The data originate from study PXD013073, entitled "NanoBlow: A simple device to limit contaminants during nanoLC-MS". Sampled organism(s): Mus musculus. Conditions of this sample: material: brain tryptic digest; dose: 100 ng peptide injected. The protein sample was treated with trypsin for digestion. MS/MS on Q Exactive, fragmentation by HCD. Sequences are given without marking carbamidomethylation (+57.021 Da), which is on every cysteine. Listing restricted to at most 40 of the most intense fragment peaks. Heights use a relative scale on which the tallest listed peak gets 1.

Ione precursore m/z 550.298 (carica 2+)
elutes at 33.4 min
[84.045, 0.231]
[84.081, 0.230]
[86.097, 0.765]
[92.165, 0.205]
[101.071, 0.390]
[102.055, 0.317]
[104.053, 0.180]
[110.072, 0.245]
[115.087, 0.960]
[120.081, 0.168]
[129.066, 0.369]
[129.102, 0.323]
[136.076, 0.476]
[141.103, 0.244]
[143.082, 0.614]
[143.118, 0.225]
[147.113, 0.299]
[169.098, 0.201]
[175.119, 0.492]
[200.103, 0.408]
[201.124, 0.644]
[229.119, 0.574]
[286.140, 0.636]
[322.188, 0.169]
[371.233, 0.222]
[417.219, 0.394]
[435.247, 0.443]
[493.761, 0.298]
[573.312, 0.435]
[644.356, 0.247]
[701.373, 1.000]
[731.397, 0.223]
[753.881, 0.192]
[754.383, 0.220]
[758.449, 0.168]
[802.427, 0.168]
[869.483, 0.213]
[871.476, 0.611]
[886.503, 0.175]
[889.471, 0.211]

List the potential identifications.
VEGLGAGVGGAGR
Conf.: 99%
Other candidates: -

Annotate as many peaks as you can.
- y1, 175.119
- y5, 417.219
- y7, 573.312
- y9, 701.373
- y11, 871.476
- b2, 229.119
- b3, 286.140
- a2, 201.124
- immonium E-H2O, 84.045
- immonium L/I, 86.097
- immonium E, 102.055

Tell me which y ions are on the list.
y1, y5, y7, y9 and y11.

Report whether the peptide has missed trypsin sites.
No site was missed.

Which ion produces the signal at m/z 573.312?
The peak at m/z 573.312 is assigned to y7, which represents the last 7 residues (GVGGAGR), charge 1+.

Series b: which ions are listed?
b2 and b3.